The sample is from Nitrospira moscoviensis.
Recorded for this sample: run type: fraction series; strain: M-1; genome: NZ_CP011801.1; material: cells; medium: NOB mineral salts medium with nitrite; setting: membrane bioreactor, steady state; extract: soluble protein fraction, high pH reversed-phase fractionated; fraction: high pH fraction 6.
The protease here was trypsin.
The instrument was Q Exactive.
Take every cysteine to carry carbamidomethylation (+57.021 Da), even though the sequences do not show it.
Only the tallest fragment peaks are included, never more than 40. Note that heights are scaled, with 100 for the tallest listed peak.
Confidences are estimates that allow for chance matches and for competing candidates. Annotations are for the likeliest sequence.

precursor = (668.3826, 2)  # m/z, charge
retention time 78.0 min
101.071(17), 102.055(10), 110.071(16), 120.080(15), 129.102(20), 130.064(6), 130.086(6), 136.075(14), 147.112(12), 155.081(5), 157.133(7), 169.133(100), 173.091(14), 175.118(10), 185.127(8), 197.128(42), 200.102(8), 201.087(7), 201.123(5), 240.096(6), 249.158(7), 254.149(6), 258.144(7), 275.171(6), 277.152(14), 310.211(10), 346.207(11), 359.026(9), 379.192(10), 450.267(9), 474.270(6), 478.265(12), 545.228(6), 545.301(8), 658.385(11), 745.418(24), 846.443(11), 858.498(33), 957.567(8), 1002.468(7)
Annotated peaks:
| m/z | ion |
|---|---|
| 147.112 | y1 |
| 275.171 | y2 |
| 346.207 | y3 |
| 545.301 | y5 |
| 658.385 | y6 |
| 745.418 | y7 |
| 858.498 | y8 |
| 957.567 | y9 |
| 379.192 | b4 |
| 478.265 | b5 |
| 129.102 | y1-H2O |
| 130.086 | y1-NH3 |
| 258.144 | y2-NH3 |
| 155.081 | a2 |
| 254.149 | a3 |
| 450.267 | a5 |
| 310.211 | internal PVL |
| 101.071 | imm Q |
Candidates:
* (pyro)-QAVPVLSLAQAQK | 0.99
Modified residues: cyclisation to pyroglutamate on the N-terminus | Elemental formula: C60H102N16O18 | Monoisotopic mass: 1334.7558 Da | Intensity explained: 39% | Cleavages seen: 8 of 12 | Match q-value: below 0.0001 | Organism: Nitrospira moscoviensis | Observed mass: 1334.751 Da | Stretches of unproven order: Q1-P4, A9-Q10